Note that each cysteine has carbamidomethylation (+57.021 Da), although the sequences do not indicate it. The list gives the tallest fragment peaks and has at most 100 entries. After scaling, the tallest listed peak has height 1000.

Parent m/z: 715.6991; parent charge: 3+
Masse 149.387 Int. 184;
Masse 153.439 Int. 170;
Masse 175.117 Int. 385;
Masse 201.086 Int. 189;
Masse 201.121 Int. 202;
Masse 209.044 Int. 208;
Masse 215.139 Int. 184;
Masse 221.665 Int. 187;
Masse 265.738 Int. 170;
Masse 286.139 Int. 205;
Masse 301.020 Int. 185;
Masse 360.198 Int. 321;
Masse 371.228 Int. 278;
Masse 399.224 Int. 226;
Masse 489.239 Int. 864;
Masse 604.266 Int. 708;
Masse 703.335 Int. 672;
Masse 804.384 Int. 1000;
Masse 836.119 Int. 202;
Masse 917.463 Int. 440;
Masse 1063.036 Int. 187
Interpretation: LDGIIQSAMDAIITVDEGQR (good, 90%)
PTMs: none | Monoisotopic mass: 2144.0783 Da | Mass error: -1.3 ppm | Matched intensity: 77% | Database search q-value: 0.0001
Marked peaks:
ion	m/z
y7	804.384
y4	489.239
y5	604.266
y6	703.335
y8	917.463
y1	175.117
y3	360.198
a4	371.228
b4	399.224
b3	286.139
a2	201.121
internal IT	215.139

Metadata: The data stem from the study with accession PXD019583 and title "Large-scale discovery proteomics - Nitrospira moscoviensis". The sample was taken from Nitrospira moscoviensis. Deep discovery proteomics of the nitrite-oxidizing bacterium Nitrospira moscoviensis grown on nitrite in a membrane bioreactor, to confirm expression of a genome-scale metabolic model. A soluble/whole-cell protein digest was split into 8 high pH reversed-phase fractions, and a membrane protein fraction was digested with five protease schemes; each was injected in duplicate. Experimental condition: run type: fraction series; strain: M-1; genome: NZ_CP011801.1; material: cells; medium: NOB mineral salts medium with nitrite; setting: membrane bioreactor, steady state; extract: soluble protein fraction, high pH reversed-phase fractionated; fraction: high pH fraction 7. The proteins were cleaved with trypsin. The spectra were recorded on Q Exactive.